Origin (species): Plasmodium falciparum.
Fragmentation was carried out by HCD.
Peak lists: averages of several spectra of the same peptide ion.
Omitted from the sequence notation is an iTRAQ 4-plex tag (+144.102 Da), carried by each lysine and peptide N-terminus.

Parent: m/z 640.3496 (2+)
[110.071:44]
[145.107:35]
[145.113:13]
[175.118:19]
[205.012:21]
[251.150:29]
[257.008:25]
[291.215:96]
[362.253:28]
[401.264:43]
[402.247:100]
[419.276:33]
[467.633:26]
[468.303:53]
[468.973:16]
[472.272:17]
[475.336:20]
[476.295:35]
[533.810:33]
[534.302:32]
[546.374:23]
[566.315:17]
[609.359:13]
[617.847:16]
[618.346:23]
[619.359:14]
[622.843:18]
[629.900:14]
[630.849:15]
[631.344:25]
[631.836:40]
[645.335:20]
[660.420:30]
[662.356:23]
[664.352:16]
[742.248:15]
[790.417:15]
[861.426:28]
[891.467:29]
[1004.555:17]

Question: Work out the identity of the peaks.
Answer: y1 +K 291.215, y2 +Q 419.276, y3 +D 534.302, y4 +Q 662.356, y5 +Q 790.417, y6 +T 891.467, y7 +L 1004.555, b4 618.346, b6 +QD 861.426, y2-H2O 401.264, y2-NH3 402.247, y4-NH3 645.335, b3-H2O 472.272, p-H2O++ 631.344, p-NH3++ 631.836, whole tag 145.107, b4 iso1 619.359

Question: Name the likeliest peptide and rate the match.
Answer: MLTQQDQK, almost certain, 99%

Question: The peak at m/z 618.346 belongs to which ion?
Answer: The annotation at m/z 618.346 is b4, which stands for the first 4 residues (MLTQ), charge 1+.